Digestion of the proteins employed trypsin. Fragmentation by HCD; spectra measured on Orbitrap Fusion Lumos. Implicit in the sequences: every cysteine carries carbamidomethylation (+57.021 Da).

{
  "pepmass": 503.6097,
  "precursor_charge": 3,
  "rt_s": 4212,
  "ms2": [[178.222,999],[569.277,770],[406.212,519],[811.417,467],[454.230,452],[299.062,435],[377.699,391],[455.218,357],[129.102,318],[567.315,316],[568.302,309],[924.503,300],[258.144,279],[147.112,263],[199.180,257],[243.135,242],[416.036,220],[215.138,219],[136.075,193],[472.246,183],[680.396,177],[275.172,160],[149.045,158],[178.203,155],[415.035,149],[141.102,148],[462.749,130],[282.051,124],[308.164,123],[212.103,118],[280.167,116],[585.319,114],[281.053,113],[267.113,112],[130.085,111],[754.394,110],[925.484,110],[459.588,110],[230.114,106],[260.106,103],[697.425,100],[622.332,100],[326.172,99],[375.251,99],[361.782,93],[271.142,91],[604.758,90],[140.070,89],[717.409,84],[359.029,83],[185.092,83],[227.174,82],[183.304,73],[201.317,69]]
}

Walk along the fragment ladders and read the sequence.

With a charge of 3+, the precursor at m/z 503.6097 amounts to 1507.807 Da as a neutral molecule.

Reading from the C-terminal end, the y series starts at water plus a proton (19.018):
y1 147.112: +128.094 = K
y2 275.172: +128.060 = Q
y3 406.212: +131.040 = M
y4 569.277: +163.065 = Y
y 811.417: +242.140 = a mass that would fit E + L/I, or K + N
y 924.503: +113.086 = L/I
From the last y ion up to MH+: 584.31 = a gap of unknown composition

b series, N-terminal residue first, counted from a proton (1.007):
b2 230.114: +229.107 = a mass that would fit Q + T
b4 472.246: +242.132 = a mass that would fit E + L/I, or K + N
b5 585.319: +113.073 = L/I

The steps fix [229.107][242.132]LL[242.140]YMQK, where a mass stands for residues that they leave open. Any L could be I.

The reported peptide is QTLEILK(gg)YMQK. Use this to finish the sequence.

The gap of 229.107 is QT, calculated 229.106.
The gap of 242.132 is LE, calculated 242.127.
The gap of 242.140 is K(gg), calculated 242.138.
The whole peptide comes to 1507.807 Da, against 1507.807 measured.

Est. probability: 99%
Matched peaks: y1-H2O (129.102); y1-NH3 (130.085); imm Y (136.075); y1 (147.112); IL-CO internal (199.180); b2-H2O (212.103); TL internal (215.138); IL internal (227.174); b2 (230.114); LE internal (243.135); y2-NH3 (258.144); MQ internal (260.106); y2 (275.172); b3-NH3 (326.172); y3 (406.212); b4-H2O (454.230); b4-NH3 (455.218); y6++ (462.749); b4 (472.246); b5-H2O (567.315); b5-NH3 (568.302); y4 (569.277); b5 (585.319); b6-H2O (680.396); y5 (811.417); y6 (924.503)